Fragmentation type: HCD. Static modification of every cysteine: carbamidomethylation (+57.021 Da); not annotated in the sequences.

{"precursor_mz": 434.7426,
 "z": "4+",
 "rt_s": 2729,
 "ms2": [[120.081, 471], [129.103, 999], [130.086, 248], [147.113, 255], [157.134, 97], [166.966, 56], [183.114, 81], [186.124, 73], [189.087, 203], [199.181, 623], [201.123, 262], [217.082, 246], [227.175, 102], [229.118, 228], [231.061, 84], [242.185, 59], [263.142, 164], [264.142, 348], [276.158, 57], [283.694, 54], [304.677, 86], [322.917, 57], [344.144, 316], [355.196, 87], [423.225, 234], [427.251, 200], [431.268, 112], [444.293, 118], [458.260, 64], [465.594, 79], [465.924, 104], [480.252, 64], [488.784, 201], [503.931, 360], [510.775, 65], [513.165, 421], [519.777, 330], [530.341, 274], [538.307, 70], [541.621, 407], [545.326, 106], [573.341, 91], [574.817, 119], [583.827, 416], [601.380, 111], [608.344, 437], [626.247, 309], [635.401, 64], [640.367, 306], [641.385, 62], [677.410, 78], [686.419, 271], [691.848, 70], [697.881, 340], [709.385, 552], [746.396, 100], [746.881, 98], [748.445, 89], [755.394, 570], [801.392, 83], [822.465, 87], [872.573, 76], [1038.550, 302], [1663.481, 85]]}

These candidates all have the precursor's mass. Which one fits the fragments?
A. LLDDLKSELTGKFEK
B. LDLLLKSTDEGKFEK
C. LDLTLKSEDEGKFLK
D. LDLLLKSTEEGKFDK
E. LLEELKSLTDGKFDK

Best fit: A

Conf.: 99%
Identified fragments: 120.081 -> imm. F, 129.103 -> y_1-H2O, 130.086 -> y_1-NH3, 147.113 -> y_1, 186.124 -> int(GK), 189.087 -> int(SE-CO), 199.181 -> a_2, 201.123 -> int(LD-CO), 217.082 -> int(SE), 227.175 -> b_2, 229.118 -> int(LD), 231.061 -> int(DD), 242.185 -> int(LK), 276.158 -> y_2, 304.677 -> y_5^2, 344.144 -> int(LDD), 355.196 -> y_6^2, 423.225 -> y_3, 427.251 -> y_11^3, 458.260 -> int(LKSE), 465.594 -> y_12^3, 465.924 -> y_12^3 isotope, 503.931 -> y_13^3, 510.775 -> y_9-H2O^2, 519.777 -> y_9^2, 541.621 -> y_14^3, 574.817 -> y_10-H2O^2, 583.827 -> y_10^2, 608.344 -> y_5, 640.367 -> y_11^2, 697.881 -> y_12^2, 709.385 -> y_6, 746.396 -> y_13-H2O^2, 746.881 -> y_13-NH3^2, 755.394 -> y_13^2, 822.465 -> y_7, 1038.550 -> y_9